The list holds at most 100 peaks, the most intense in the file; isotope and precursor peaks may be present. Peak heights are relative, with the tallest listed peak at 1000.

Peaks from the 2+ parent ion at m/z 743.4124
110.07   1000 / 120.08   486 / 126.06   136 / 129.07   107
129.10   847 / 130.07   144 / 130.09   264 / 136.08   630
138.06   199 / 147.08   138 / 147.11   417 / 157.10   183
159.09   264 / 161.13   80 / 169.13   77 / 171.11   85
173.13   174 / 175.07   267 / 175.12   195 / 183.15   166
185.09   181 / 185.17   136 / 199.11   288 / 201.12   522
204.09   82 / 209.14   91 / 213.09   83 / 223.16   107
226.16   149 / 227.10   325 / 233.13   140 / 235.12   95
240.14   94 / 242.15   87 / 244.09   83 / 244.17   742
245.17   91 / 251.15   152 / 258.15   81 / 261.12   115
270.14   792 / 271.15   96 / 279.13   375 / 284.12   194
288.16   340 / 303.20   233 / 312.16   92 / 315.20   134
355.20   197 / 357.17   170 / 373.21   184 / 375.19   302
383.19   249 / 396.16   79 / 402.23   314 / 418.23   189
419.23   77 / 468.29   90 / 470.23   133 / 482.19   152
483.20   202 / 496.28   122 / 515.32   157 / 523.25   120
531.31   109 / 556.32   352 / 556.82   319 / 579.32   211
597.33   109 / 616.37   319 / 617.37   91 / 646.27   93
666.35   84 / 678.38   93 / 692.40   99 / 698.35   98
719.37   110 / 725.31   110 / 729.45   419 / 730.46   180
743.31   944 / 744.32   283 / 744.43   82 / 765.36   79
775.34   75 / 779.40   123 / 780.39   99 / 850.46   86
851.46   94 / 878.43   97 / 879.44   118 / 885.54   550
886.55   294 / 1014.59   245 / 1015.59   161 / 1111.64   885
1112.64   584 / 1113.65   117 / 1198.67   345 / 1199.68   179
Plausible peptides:
1. SSISPEGVLTISAPK | 0.99
Molecular formula: C65H112N16O23
Error: +1.1 ppm
Explained intensity: 48%
Bond coverage: 12 of 14
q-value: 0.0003
Protein match: SHSP domain-containing protein (M513_03776, A0A085MZM0)
Protein positions: 126-140
Precursor neutral mass: 1484.810 Da
Residues whose order the peaks leave open: G7-V8
Assignments:
- 129.10: y1-H2O
- 130.09: y1-NH3
- 147.08: a2
- 147.11: y1
- 175.07: b2
- 226.16: y2-H2O
- 244.17: y2
- 245.17: y2 iso1
- 270.14: b3-H2O
- 271.15: b3-H2O iso1
- 284.12: int. PEG
- 288.16: b3
- 315.20: y3
- 357.17: b4-H2O
- 373.21: int. TISA
- 375.19: b4
- 383.19: int. PEGV
- 402.23: y4
- 496.28: int. PEGVL
- 515.32: y5
- 556.32: y11++
- 556.82: y11++ iso1
- 616.37: y6
- 617.37: y6 iso1
- 729.45: y7
- 730.46: y7 iso1
- 885.54: y9
- 886.55: y9 iso1
- 1014.59: y10
- 1015.59: y10 iso1
- 1111.64: y11
- 1112.64: y11 iso1
- 1113.65: y11 iso2
- 1198.67: y12
- 1199.68: y12 iso1

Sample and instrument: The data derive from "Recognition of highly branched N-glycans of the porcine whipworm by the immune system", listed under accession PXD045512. The specimen is from Trichuris suis. For digestion, trypsin was used. Spectra from Q Exactive.